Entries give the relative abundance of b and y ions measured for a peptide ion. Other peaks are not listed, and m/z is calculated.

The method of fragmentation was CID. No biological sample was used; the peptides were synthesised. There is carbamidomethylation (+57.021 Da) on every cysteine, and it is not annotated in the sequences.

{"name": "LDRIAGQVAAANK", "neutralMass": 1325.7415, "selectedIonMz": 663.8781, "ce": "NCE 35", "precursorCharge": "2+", "peaks": [
  {"mz": 261.16, "intensity": 14, "label": "y2"},
  {"mz": 332.19, "intensity": 14, "label": "y3"},
  {"mz": 351.20, "intensity": 2, "label": "y7^2"},
  {"mz": 377.71, "intensity": 2, "label": "b7^2"},
  {"mz": 385.22, "intensity": 8, "label": "b3"},
  {"mz": 403.23, "intensity": 16, "label": "y4"},
  {"mz": 415.23, "intensity": 1, "label": "y9^2"},
  {"mz": 427.25, "intensity": 4, "label": "b8^2"},
  {"mz": 462.77, "intensity": 9, "label": "b9^2"},
  {"mz": 474.27, "intensity": 16, "label": "y5"},
  {"mz": 498.30, "intensity": 18, "label": "b4"},
  {"mz": 533.80, "intensity": 6, "label": "b11^2"},
  {"mz": 549.82, "intensity": 100, "label": "y11^2"},
  {"mz": 569.34, "intensity": 16, "label": "b5"},
  {"mz": 573.34, "intensity": 9, "label": "y6"},
  {"mz": 590.83, "intensity": 5, "label": "b12^2"},
  {"mz": 607.34, "intensity": 5, "label": "y12^2"},
  {"mz": 626.36, "intensity": 6, "label": "b6"},
  {"mz": 701.39, "intensity": 2, "label": "y7"},
  {"mz": 754.42, "intensity": 19, "label": "b7"},
  {"mz": 758.42, "intensity": 11, "label": "y8"},
  {"mz": 829.45, "intensity": 9, "label": "y9"},
  {"mz": 853.49, "intensity": 33, "label": "b8"},
  {"mz": 924.53, "intensity": 43, "label": "b9"},
  {"mz": 942.54, "intensity": 11, "label": "y10"},
  {"mz": 995.56, "intensity": 44, "label": "b10"},
  {"mz": 1066.60, "intensity": 49, "label": "b11"},
  {"mz": 1180.64, "intensity": 20, "label": "b12"}
]}

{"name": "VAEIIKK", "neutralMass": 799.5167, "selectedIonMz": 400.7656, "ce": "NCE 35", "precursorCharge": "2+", "peaks": [
  {"mz": 147.11, "intensity": 10, "label": "y1"},
  {"mz": 171.11, "intensity": 39, "label": "b2"},
  {"mz": 275.21, "intensity": 6, "label": "y2"},
  {"mz": 300.16, "intensity": 15, "label": "b3"},
  {"mz": 315.71, "intensity": 9, "label": "y5^2"},
  {"mz": 351.23, "intensity": 80, "label": "y6^2"},
  {"mz": 388.29, "intensity": 20, "label": "y3"},
  {"mz": 413.24, "intensity": 10, "label": "b4"},
  {"mz": 501.38, "intensity": 29, "label": "y4"},
  {"mz": 526.32, "intensity": 11, "label": "b5"},
  {"mz": 630.42, "intensity": 100, "label": "y5"},
  {"mz": 654.42, "intensity": 2, "label": "b6"},
  {"mz": 701.46, "intensity": 41, "label": "y6"}
]}

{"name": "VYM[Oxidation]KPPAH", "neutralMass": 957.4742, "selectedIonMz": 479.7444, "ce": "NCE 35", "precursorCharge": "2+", "peaks": [
  {"mz": 156.08, "intensity": 19, "label": "y1"},
  {"mz": 263.14, "intensity": 27, "label": "b2"},
  {"mz": 324.17, "intensity": 3, "label": "y3"},
  {"mz": 348.68, "intensity": 66, "label": "y6^2"},
  {"mz": 402.21, "intensity": 3, "label": "b7^2"},
  {"mz": 410.17, "intensity": 32, "label": "b3"},
  {"mz": 421.22, "intensity": 65, "label": "y4"},
  {"mz": 430.21, "intensity": 100, "label": "y7^2"},
  {"mz": 538.27, "intensity": 8, "label": "b4"},
  {"mz": 549.31, "intensity": 60, "label": "y5"},
  {"mz": 696.35, "intensity": 100, "label": "y6"},
  {"mz": 803.41, "intensity": 31, "label": "b7"},
  {"mz": 859.41, "intensity": 2, "label": "y7"}
]}

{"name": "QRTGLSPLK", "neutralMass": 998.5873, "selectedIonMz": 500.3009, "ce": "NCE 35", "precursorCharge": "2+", "peaks": [
  {"mz": 147.11, "intensity": 16, "label": "y1"},
  {"mz": 260.20, "intensity": 10, "label": "y2"},
  {"mz": 285.17, "intensity": 7, "label": "b2"},
  {"mz": 322.18, "intensity": 3, "label": "b6^2"},
  {"mz": 357.25, "intensity": 64, "label": "y3"},
  {"mz": 358.22, "intensity": 10, "label": "y7^2"},
  {"mz": 370.71, "intensity": 31, "label": "b7^2"},
  {"mz": 386.21, "intensity": 7, "label": "b3"},
  {"mz": 427.25, "intensity": 19, "label": "b8^2"},
  {"mz": 436.27, "intensity": 12, "label": "y8^2"},
  {"mz": 443.24, "intensity": 3, "label": "b4"},
  {"mz": 444.28, "intensity": 40, "label": "y4"},
  {"mz": 556.32, "intensity": 24, "label": "b5"},
  {"mz": 557.37, "intensity": 9, "label": "y5"},
  {"mz": 614.39, "intensity": 9, "label": "y6"},
  {"mz": 643.35, "intensity": 90, "label": "b6"},
  {"mz": 715.43, "intensity": 17, "label": "y7"},
  {"mz": 740.40, "intensity": 14, "label": "b7"},
  {"mz": 853.49, "intensity": 100, "label": "b8"},
  {"mz": 871.54, "intensity": 16, "label": "y8"}
]}

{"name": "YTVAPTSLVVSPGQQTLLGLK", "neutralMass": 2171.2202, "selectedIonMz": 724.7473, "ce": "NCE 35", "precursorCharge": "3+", "peaks": [
  {"mz": 260.20, "intensity": 3, "label": "y2"},
  {"mz": 265.12, "intensity": 4, "label": "b2"},
  {"mz": 272.20, "intensity": 3, "label": "y5^2"},
  {"mz": 317.22, "intensity": 8, "label": "y3"},
  {"mz": 364.19, "intensity": 3, "label": "b3"},
  {"mz": 430.30, "intensity": 7, "label": "y4"},
  {"mz": 435.22, "intensity": 11, "label": "b4"},
  {"mz": 450.78, "intensity": 3, "label": "y8^2"},
  {"mz": 479.29, "intensity": 4, "label": "y9^2"},
  {"mz": 527.82, "intensity": 74, "label": "y10^2"},
  {"mz": 532.28, "intensity": 1, "label": "b5"},
  {"mz": 543.39, "intensity": 5, "label": "y5"},
  {"mz": 571.33, "intensity": 100, "label": "y11^2"},
  {"mz": 620.87, "intensity": 27, "label": "y12^2"},
  {"mz": 633.32, "intensity": 3, "label": "b6"},
  {"mz": 644.43, "intensity": 5, "label": "y6"},
  {"mz": 670.40, "intensity": 65, "label": "y13^2"},
  {"mz": 770.46, "intensity": 3, "label": "y15^2"},
  {"mz": 772.49, "intensity": 7, "label": "y7"},
  {"mz": 820.98, "intensity": 1, "label": "y16^2"},
  {"mz": 833.44, "intensity": 26, "label": "b8"},
  {"mz": 869.51, "intensity": 36, "label": "y17^2"},
  {"mz": 900.55, "intensity": 7, "label": "y8"},
  {"mz": 905.03, "intensity": 16, "label": "y18^2"},
  {"mz": 932.51, "intensity": 23, "label": "b9"},
  {"mz": 954.56, "intensity": 24, "label": "y19^2"},
  {"mz": 957.57, "intensity": 23, "label": "y9"},
  {"mz": 1005.09, "intensity": 12, "label": "y20^2"},
  {"mz": 1031.58, "intensity": 34, "label": "b10"},
  {"mz": 1054.63, "intensity": 64, "label": "y10"},
  {"mz": 1118.61, "intensity": 19, "label": "b11"},
  {"mz": 1141.66, "intensity": 26, "label": "y11"},
  {"mz": 1240.73, "intensity": 7, "label": "y12"}
]}

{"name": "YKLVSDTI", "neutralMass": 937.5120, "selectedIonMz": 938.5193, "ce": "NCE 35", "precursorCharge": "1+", "peaks": [
  {"mz": 292.17, "intensity": 6, "label": "b2"},
  {"mz": 405.25, "intensity": 14, "label": "b3"},
  {"mz": 435.21, "intensity": 3, "label": "y4"},
  {"mz": 504.32, "intensity": 68, "label": "b4"},
  {"mz": 534.28, "intensity": 13, "label": "y5"},
  {"mz": 591.35, "intensity": 21, "label": "b5"},
  {"mz": 647.36, "intensity": 21, "label": "y6"},
  {"mz": 706.38, "intensity": 84, "label": "b6"},
  {"mz": 775.46, "intensity": 4, "label": "y7"},
  {"mz": 807.42, "intensity": 100, "label": "b7"}
]}

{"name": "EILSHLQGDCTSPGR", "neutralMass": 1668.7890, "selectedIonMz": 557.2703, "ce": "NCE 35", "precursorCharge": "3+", "peaks": [
  {"mz": 329.19, "intensity": 12, "label": "y3"},
  {"mz": 339.16, "intensity": 7, "label": "y6^2"},
  {"mz": 396.67, "intensity": 3, "label": "y7^2"},
  {"mz": 411.23, "intensity": 2, "label": "b7^2"},
  {"mz": 416.23, "intensity": 18, "label": "y4"},
  {"mz": 425.18, "intensity": 12, "label": "y8^2"},
  {"mz": 489.21, "intensity": 2, "label": "y9^2"},
  {"mz": 497.25, "intensity": 4, "label": "b9^2"},
  {"mz": 517.27, "intensity": 15, "label": "y5"},
  {"mz": 545.75, "intensity": 100, "label": "y10^2"},
  {"mz": 577.27, "intensity": 2, "label": "b10^2"},
  {"mz": 614.28, "intensity": 2, "label": "y11^2"},
  {"mz": 657.80, "intensity": 9, "label": "y12^2"},
  {"mz": 671.31, "intensity": 2, "label": "b12^2"},
  {"mz": 677.30, "intensity": 7, "label": "y6"},
  {"mz": 693.39, "intensity": 1, "label": "b6"},
  {"mz": 714.34, "intensity": 15, "label": "y13^2"},
  {"mz": 792.33, "intensity": 2, "label": "y7"},
  {"mz": 821.45, "intensity": 2, "label": "b7"},
  {"mz": 849.35, "intensity": 6, "label": "y8"}
]}

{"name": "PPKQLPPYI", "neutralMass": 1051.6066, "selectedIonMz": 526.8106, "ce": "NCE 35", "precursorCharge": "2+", "peaks": [
  {"mz": 295.17, "intensity": 2, "label": "y2"},
  {"mz": 323.21, "intensity": 3, "label": "b3"},
  {"mz": 331.21, "intensity": 2, "label": "b6^2"},
  {"mz": 379.73, "intensity": 10, "label": "b7^2"},
  {"mz": 392.22, "intensity": 6, "label": "y3"},
  {"mz": 451.27, "intensity": 2, "label": "b4"},
  {"mz": 461.26, "intensity": 100, "label": "b8^2"},
  {"mz": 478.28, "intensity": 6, "label": "y8^2"},
  {"mz": 489.27, "intensity": 37, "label": "y4"},
  {"mz": 564.35, "intensity": 27, "label": "b5"},
  {"mz": 661.40, "intensity": 8, "label": "b6"},
  {"mz": 758.46, "intensity": 2, "label": "b7"},
  {"mz": 858.51, "intensity": 1, "label": "y7"},
  {"mz": 921.52, "intensity": 9, "label": "b8"},
  {"mz": 955.56, "intensity": 4, "label": "y8"}
]}

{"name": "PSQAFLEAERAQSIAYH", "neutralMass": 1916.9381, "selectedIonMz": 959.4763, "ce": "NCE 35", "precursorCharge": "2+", "peaks": [
  {"mz": 313.15, "intensity": 5, "label": "b3"},
  {"mz": 319.14, "intensity": 17, "label": "y2"},
  {"mz": 384.19, "intensity": 8, "label": "b4"},
  {"mz": 390.18, "intensity": 24, "label": "y3"},
  {"mz": 503.26, "intensity": 11, "label": "y4"},
  {"mz": 531.26, "intensity": 8, "label": "b5"},
  {"mz": 537.77, "intensity": 1, "label": "y9^2"},
  {"mz": 565.29, "intensity": 4, "label": "b10^2"},
  {"mz": 573.29, "intensity": 2, "label": "y10^2"},
  {"mz": 590.29, "intensity": 22, "label": "y5"},
  {"mz": 600.80, "intensity": 8, "label": "b11^2"},
  {"mz": 637.81, "intensity": 3, "label": "y11^2"},
  {"mz": 644.34, "intensity": 12, "label": "b6"},
  {"mz": 664.83, "intensity": 12, "label": "b12^2"},
  {"mz": 694.35, "intensity": 6, "label": "y12^2"},
  {"mz": 708.35, "intensity": 13, "label": "b13^2"},
  {"mz": 718.35, "intensity": 9, "label": "y6"},
  {"mz": 764.89, "intensity": 10, "label": "b14^2"},
  {"mz": 767.89, "intensity": 4, "label": "y13^2"},
  {"mz": 773.38, "intensity": 14, "label": "b7"},
  {"mz": 789.39, "intensity": 19, "label": "y7"},
  {"mz": 800.41, "intensity": 33, "label": "b15^2"},
  {"mz": 803.40, "intensity": 13, "label": "y14^2"},
  {"mz": 844.42, "intensity": 14, "label": "b8"},
  {"mz": 867.43, "intensity": 29, "label": "y15^2"},
  {"mz": 881.94, "intensity": 44, "label": "b16^2"},
  {"mz": 910.95, "intensity": 34, "label": "y16^2"},
  {"mz": 945.49, "intensity": 21, "label": "y8"},
  {"mz": 973.46, "intensity": 7, "label": "b9"},
  {"mz": 1074.53, "intensity": 13, "label": "y9"},
  {"mz": 1129.56, "intensity": 26, "label": "b10"},
  {"mz": 1145.57, "intensity": 34, "label": "y10"},
  {"mz": 1200.60, "intensity": 23, "label": "b11"},
  {"mz": 1274.61, "intensity": 34, "label": "y11"},
  {"mz": 1328.66, "intensity": 52, "label": "b12"},
  {"mz": 1387.70, "intensity": 22, "label": "y12"},
  {"mz": 1415.69, "intensity": 19, "label": "b13"},
  {"mz": 1528.78, "intensity": 73, "label": "b14"},
  {"mz": 1534.76, "intensity": 11, "label": "y13"},
  {"mz": 1599.81, "intensity": 73, "label": "b15"},
  {"mz": 1605.80, "intensity": 3, "label": "y14"},
  {"mz": 1733.86, "intensity": 1, "label": "y15"},
  {"mz": 1762.88, "intensity": 100, "label": "b16"}
]}

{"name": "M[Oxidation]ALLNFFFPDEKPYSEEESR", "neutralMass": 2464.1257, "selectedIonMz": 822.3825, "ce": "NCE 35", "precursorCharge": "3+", "peaks": [
  {"mz": 262.15, "intensity": 2, "label": "y2"},
  {"mz": 332.16, "intensity": 15, "label": "b3"},
  {"mz": 391.19, "intensity": 1, "label": "y3"},
  {"mz": 445.25, "intensity": 5, "label": "b4"},
  {"mz": 498.72, "intensity": 3, "label": "y8^2"},
  {"mz": 520.24, "intensity": 2, "label": "y4"},
  {"mz": 559.29, "intensity": 3, "label": "b5"},
  {"mz": 562.76, "intensity": 2, "label": "y9^2"},
  {"mz": 627.29, "intensity": 8, "label": "y10^2"},
  {"mz": 649.28, "intensity": 2, "label": "y5"},
  {"mz": 684.80, "intensity": 4, "label": "y11^2"},
  {"mz": 706.36, "intensity": 4, "label": "b6"},
  {"mz": 733.33, "intensity": 49, "label": "y12^2"},
  {"mz": 735.36, "intensity": 6, "label": "b12^2"},
  {"mz": 736.31, "intensity": 4, "label": "y6"},
  {"mz": 783.89, "intensity": 3, "label": "b13^2"},
  {"mz": 806.86, "intensity": 31, "label": "y13^2"},
  {"mz": 853.43, "intensity": 2, "label": "b7"},
  {"mz": 865.42, "intensity": 1, "label": "b14^2"},
  {"mz": 880.39, "intensity": 32, "label": "y14^2"},
  {"mz": 899.37, "intensity": 2, "label": "y7"},
  {"mz": 953.93, "intensity": 32, "label": "y15^2"},
  {"mz": 973.46, "intensity": 2, "label": "b16^2"},
  {"mz": 996.43, "intensity": 18, "label": "y8"},
  {"mz": 1000.50, "intensity": 6, "label": "b8"},
  {"mz": 1010.95, "intensity": 76, "label": "y16^2"},
  {"mz": 1067.49, "intensity": 100, "label": "y17^2"},
  {"mz": 1097.55, "intensity": 2, "label": "b9"},
  {"mz": 1102.50, "intensity": 3, "label": "b18^2"},
  {"mz": 1124.52, "intensity": 44, "label": "y9"},
  {"mz": 1159.55, "intensity": 5, "label": "y19^2"},
  {"mz": 1212.58, "intensity": 4, "label": "b10"},
  {"mz": 1253.56, "intensity": 3, "label": "y10"},
  {"mz": 1341.62, "intensity": 2, "label": "b11"}
]}

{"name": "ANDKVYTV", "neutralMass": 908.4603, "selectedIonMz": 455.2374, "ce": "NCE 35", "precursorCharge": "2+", "peaks": [
  {"mz": 186.09, "intensity": 12, "label": "b2"},
  {"mz": 219.13, "intensity": 33, "label": "y2"},
  {"mz": 264.64, "intensity": 6, "label": "b5^2"},
  {"mz": 301.11, "intensity": 7, "label": "b3"},
  {"mz": 346.17, "intensity": 1, "label": "b6^2"},
  {"mz": 382.20, "intensity": 23, "label": "y3"},
  {"mz": 396.70, "intensity": 100, "label": "b7^2"},
  {"mz": 419.72, "intensity": 10, "label": "y7^2"},
  {"mz": 429.21, "intensity": 14, "label": "b4"},
  {"mz": 481.27, "intensity": 3, "label": "y4"},
  {"mz": 528.28, "intensity": 17, "label": "b5"},
  {"mz": 609.36, "intensity": 10, "label": "y5"},
  {"mz": 691.34, "intensity": 47, "label": "b6"},
  {"mz": 724.39, "intensity": 38, "label": "y6"},
  {"mz": 792.39, "intensity": 69, "label": "b7"},
  {"mz": 838.43, "intensity": 2, "label": "y7"}
]}

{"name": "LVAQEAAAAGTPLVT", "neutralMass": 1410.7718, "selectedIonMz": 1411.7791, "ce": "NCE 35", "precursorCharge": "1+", "peaks": [
  {"mz": 612.34, "intensity": 1, "label": "b6"},
  {"mz": 658.38, "intensity": 2, "label": "y7"},
  {"mz": 683.37, "intensity": 6, "label": "b7"},
  {"mz": 729.41, "intensity": 5, "label": "y8"},
  {"mz": 754.41, "intensity": 18, "label": "b8"},
  {"mz": 800.45, "intensity": 2, "label": "y9"},
  {"mz": 825.45, "intensity": 44, "label": "b9"},
  {"mz": 871.49, "intensity": 2, "label": "y10"},
  {"mz": 882.47, "intensity": 13, "label": "b10"},
  {"mz": 983.52, "intensity": 100, "label": "b11"},
  {"mz": 1080.57, "intensity": 3, "label": "b12"},
  {"mz": 1128.59, "intensity": 2, "label": "y12"},
  {"mz": 1193.65, "intensity": 14, "label": "b13"},
  {"mz": 1199.63, "intensity": 3, "label": "y13"},
  {"mz": 1292.72, "intensity": 91, "label": "b14"}
]}

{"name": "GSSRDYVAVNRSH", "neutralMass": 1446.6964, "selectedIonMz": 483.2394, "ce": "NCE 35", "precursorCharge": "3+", "peaks": [
  {"mz": 156.08, "intensity": 7, "label": "y1"},
  {"mz": 200.11, "intensity": 1, "label": "y3^2"},
  {"mz": 243.11, "intensity": 4, "label": "y2"},
  {"mz": 252.11, "intensity": 2, "label": "b5^2"},
  {"mz": 257.13, "intensity": 8, "label": "y4^2"},
  {"mz": 306.66, "intensity": 31, "label": "y5^2"},
  {"mz": 333.65, "intensity": 8, "label": "b6^2"},
  {"mz": 342.18, "intensity": 56, "label": "y6^2"},
  {"mz": 383.18, "intensity": 13, "label": "b7^2"},
  {"mz": 388.19, "intensity": 5, "label": "b4"},
  {"mz": 391.72, "intensity": 6, "label": "y7^2"},
  {"mz": 399.21, "intensity": 11, "label": "y3"},
  {"mz": 418.70, "intensity": 19, "label": "b8^2"},
  {"mz": 468.23, "intensity": 35, "label": "b9^2"},
  {"mz": 473.25, "intensity": 30, "label": "y8^2"},
  {"mz": 503.22, "intensity": 14, "label": "b5"},
  {"mz": 513.25, "intensity": 100, "label": "y4"},
  {"mz": 525.25, "intensity": 2, "label": "b10^2"},
  {"mz": 530.76, "intensity": 3, "label": "y9^2"},
  {"mz": 603.30, "intensity": 26, "label": "b11^2"},
  {"mz": 608.81, "intensity": 3, "label": "y10^2"},
  {"mz": 612.32, "intensity": 73, "label": "y5"},
  {"mz": 646.82, "intensity": 77, "label": "b12^2"},
  {"mz": 652.33, "intensity": 11, "label": "y11^2"},
  {"mz": 666.28, "intensity": 35, "label": "b6"},
  {"mz": 683.36, "intensity": 84, "label": "y6"},
  {"mz": 765.35, "intensity": 45, "label": "b7"},
  {"mz": 782.43, "intensity": 3, "label": "y7"},
  {"mz": 836.39, "intensity": 44, "label": "b8"},
  {"mz": 935.46, "intensity": 3, "label": "b9"}
]}